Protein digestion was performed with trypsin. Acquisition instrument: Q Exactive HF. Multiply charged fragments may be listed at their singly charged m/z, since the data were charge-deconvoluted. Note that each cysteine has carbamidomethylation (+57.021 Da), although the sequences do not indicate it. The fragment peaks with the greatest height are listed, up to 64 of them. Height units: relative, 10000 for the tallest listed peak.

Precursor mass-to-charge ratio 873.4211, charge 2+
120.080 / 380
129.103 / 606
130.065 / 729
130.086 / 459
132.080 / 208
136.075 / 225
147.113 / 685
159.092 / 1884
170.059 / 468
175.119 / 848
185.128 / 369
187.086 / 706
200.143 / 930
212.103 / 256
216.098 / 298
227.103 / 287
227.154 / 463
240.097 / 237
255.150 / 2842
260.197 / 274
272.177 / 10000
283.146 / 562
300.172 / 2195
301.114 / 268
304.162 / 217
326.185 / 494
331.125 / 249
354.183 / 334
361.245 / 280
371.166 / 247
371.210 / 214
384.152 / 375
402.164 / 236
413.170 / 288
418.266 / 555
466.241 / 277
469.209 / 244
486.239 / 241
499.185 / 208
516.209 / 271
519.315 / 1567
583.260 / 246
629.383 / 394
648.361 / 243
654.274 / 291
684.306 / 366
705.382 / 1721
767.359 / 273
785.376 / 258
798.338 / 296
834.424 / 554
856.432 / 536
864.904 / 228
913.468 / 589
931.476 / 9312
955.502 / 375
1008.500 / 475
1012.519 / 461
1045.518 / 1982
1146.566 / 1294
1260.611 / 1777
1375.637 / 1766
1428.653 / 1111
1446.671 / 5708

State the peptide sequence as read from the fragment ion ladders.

The neutral mass is 1744.828 Da for the 2+ precursor at m/z 873.4211.

y series, read from the C-terminus, beginning at water plus a proton (19.018):
y1 147.113: +128.095 = K
y2 260.197: +113.084 = L/I
y3 361.245: +101.048 = T
y4 418.266: +57.021 = G
y5 519.315: +101.049 = T
y6 648.361: +129.046 = E
y7 705.382: +57.021 = G
y8 834.424: +129.042 = E
y9 931.476: +97.052 = P
y10 1045.518: +114.042 = N
y11 1146.566: +101.048 = T
y12 1260.611: +114.045 = N
y13 1375.637: +115.026 = D
y14 1446.671: +71.034 = A
Going from the last y ion to the whole peptide (MH+): 299.16 = a gap, perhaps L/I + W

b ladder, read from the N-terminal end, beginning with a proton (1.007):
b2 300.172: +299.165 = a gap, perhaps L/I + W
b3 371.210: +71.038 = A
b4 486.239: +115.029 = D

What the steps support is [299.165 Da]ADNTNPEGETGTLK; they leave the rest open. Leu and Ile weigh the same, so both are written L.

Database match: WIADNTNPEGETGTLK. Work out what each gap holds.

299.165 Da is WI, whose residues add up to 299.163.
Total: 1744.827 Da calculated, 1744.828 Da from the precursor.

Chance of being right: 99%
Fragment annotation: a(2) at 272.177, y(9) at 931.476, y(14) at 1446.671, b(2) at 300.172, y(10) at 1045.518, immonium W at 159.092, y(12) at 1260.611, y(13) at 1375.637, y(7) at 705.382, y(5) at 519.315, y(11) at 1146.566, y(14)-H2O at 1428.653, y(1) at 147.113, y(1)-H2O at 129.103, y(9)-H2O at 913.468, y(4) at 418.266, y(8) at 834.424, y(1)-NH3 at 130.086, internal IA at 185.128, b(6)-NH3 at 684.306, internal NT at 216.098, b(7)-NH3 at 798.338, internal PEGE at 413.170, internal PE at 227.103, y(3) at 361.245, y(9)^2 at 466.241, y(2) at 260.197, internal ADN at 301.114, internal NP at 212.103, internal DNT at 331.125, y(6) at 648.361, b(4) at 486.239, internal ADNT at 402.164, precursor-NH3^2 at 864.904, b(3) at 371.210